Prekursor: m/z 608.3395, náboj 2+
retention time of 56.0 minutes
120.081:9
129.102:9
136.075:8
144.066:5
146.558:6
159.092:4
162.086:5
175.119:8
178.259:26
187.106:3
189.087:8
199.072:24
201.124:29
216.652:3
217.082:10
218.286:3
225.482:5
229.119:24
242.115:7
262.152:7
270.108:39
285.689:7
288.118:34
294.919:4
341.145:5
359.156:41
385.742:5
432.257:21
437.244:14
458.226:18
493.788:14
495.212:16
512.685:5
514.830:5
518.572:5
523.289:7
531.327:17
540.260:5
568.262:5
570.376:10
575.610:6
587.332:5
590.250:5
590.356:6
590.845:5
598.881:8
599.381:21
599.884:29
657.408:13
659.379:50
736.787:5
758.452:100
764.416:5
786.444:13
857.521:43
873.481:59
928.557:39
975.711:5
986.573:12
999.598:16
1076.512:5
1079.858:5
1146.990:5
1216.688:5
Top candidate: DTAAVVQVGISR (0.99)
Explained intensity: 54%
Cleavages seen: 9 of 11
From protein: E3 ubiquitin-protein ligase RBBP6 (RBBP6, Q7Z6E9)
Measured neutral mass: 1214.664 Da
Order taken from the database: D1-T2, G9-I10
Labelled peaks: 175.119 y1+, 189.087 a2+, 199.072 b2-H2O+, 201.124 int IS, 217.082 b2+, 262.152 y2+, 270.108 b3-H2O+, 288.118 b3+, 341.145 b4-H2O+, 359.156 b4+, 432.257 y4+, 458.226 b5+, 531.327 y5+, 659.379 y6+, 758.452 y7+, 857.521 y8+, 928.557 y9+, 999.598 y10+

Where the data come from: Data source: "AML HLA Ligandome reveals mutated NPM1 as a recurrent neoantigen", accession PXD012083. Source species: Homo sapiens. Sample conditions: clinical group: acute myeloid leukemia; extract: HLA-bound peptides (immunoprecipitation). There was no protease digestion in this experiment. MS/MS fragmentation: HCD.